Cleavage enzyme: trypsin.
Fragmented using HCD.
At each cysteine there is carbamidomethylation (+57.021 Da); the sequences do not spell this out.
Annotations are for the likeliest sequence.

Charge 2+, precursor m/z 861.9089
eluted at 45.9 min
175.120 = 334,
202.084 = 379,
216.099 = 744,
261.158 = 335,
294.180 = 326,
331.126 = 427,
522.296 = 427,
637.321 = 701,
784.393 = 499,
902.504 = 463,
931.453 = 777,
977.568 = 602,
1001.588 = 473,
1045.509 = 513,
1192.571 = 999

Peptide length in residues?
Length: 14 residues.

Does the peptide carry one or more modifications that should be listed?
Reportable modification: yes; deamidation on N10.

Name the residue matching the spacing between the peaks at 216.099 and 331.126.
A difference of 115.027 is observed; it matches aspartate (D), residue mass 115.027.

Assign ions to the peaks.
294.180 (y2 +FK) | 522.296 (y4 +DI) | 637.321 (y5 +N(+0.98)) | 784.393 (y6 +F) | 931.453 (y7 +F) | 1045.509 (y8 +N) | 1192.571 (y9 +F) | 216.099 (b2 +TN) | 331.126 (b3 +D)

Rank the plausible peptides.
  TNDSLFNFFN(+0.98)DIFK [confident, 98%]

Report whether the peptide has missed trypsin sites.
No missed cleavages.

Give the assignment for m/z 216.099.
m/z 216.099 is b2: the first 2 residues (TN), charge 1+.

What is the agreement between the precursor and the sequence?
Using the theoretical m/z of 861.9041, one obtains an error of +5.5 ppm.

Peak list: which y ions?
y2, y4, y5, y6, y7, y8 and y9.